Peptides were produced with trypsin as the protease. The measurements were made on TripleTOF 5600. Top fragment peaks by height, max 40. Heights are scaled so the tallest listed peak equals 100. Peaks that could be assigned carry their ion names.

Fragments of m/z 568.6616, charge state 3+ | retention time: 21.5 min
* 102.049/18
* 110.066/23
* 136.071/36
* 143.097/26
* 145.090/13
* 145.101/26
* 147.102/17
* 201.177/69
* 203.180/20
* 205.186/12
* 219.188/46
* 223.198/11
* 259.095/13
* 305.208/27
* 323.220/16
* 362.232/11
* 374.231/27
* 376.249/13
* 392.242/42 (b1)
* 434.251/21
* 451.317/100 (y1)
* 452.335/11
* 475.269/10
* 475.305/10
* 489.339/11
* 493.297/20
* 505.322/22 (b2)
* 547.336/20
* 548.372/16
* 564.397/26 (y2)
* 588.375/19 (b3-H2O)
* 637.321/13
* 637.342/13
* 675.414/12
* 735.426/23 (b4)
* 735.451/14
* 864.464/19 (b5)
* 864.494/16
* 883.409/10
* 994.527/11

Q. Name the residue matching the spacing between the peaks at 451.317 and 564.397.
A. Taking the difference yields 113.080, in agreement with leucine or isoleucine (L/I), residue mass 113.084.

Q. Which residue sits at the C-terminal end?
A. Lysine, K.

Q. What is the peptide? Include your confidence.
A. (itraq8)-SITEEEFLK(itraq8)
Assignment confidence: 99%

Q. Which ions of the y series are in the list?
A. y1 and y2.

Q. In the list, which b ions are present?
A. b1, b2, b4 and b5.

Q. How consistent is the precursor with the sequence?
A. Expected m/z 568.6607; deviation +1.6 ppm.